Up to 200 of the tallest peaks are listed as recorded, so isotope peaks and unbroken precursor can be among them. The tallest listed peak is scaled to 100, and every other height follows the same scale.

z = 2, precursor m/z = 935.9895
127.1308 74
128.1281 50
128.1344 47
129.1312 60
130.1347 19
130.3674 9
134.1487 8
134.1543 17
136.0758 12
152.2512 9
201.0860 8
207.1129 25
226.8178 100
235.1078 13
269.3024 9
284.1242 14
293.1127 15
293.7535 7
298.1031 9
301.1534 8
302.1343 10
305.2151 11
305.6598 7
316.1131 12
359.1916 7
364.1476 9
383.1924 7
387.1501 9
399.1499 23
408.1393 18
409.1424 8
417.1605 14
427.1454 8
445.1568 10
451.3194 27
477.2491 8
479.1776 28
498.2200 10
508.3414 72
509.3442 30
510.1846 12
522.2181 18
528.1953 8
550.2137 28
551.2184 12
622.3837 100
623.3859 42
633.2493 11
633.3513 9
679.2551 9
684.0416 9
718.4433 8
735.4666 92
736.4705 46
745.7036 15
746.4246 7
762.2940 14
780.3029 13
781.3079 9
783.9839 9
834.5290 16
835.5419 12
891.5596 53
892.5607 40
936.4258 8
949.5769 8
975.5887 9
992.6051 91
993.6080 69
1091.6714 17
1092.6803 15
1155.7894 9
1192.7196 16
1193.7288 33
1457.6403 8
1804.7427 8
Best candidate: AYEDAETVTGVINGK(+304.21)
Confidence: 0.99
Modifications: a TMTpro tag on K15
Calculated mass: 1869.9645 Da
Share of listed intensity explained: 77%
Backbone bonds with an ion: 13 of 14
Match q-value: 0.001
Peak labels:
451.3194	y1
508.3414	y2
622.3837	y3
735.4666	y4
834.5290	y5
891.5596	y6
992.6051	y7
1091.6714	y8
1192.7196	y9
235.1078	b2
364.1476	b3
479.1776	b4
550.2137	b5
679.2551	b6
780.3029	b7
718.4433	y4-NH3
762.2940	b7-H2O
207.1129	a2
522.2181	a5
201.0860	AE internal
284.1242	AET-H2O internal
293.1127	YE internal
298.1031	EDA-H2O internal
302.1343	AET internal
316.1131	EDA internal
359.1916	TVTG internal
408.1393	YED internal
417.1605	DAET internal
445.1568	EDAE internal
136.0758	immonium Y
305.2151	whole tag
127.1308	reporter ion
128.1281	reporter ion
128.1344	reporter ion
129.1312	reporter ion
130.1347	reporter ion
134.1487	reporter ion
134.1543	reporter ion
409.1424	YED internal 13C
509.3442	y2 13C
551.2184	b5 13C
623.3859	y3 13C
736.4705	y4 13C
781.3079	b7 13C
892.5607	y6 13C
993.6080	y7 13C
1092.6803	y8 13C

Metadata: Digested with trypsin. The instrument in this experiment was Orbitrap Fusion Lumos.